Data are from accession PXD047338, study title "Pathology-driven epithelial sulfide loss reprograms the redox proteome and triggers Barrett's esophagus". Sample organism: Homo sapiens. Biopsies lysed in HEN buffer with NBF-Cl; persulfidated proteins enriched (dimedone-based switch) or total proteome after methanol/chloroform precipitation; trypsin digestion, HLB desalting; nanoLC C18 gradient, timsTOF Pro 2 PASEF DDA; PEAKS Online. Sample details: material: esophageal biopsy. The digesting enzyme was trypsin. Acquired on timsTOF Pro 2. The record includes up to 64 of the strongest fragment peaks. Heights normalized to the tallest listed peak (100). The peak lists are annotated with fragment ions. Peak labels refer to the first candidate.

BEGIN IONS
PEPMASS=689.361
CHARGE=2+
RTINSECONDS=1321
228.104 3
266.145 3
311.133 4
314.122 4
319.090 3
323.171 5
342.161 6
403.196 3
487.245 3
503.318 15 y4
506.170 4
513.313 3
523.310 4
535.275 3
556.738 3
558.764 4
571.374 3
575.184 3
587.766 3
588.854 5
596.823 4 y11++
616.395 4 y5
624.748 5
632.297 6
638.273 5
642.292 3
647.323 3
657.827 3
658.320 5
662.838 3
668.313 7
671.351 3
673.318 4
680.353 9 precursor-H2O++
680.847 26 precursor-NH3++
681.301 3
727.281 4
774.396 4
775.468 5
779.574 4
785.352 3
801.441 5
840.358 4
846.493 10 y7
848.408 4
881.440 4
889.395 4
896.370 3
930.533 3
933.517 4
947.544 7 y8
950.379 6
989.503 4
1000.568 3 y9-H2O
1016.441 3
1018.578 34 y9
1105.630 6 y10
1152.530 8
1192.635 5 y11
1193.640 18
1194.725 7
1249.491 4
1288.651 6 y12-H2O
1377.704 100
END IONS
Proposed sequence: ANSSATETIN[Deamidated]KLK
Confidence: 65%
Alternative assignments: none close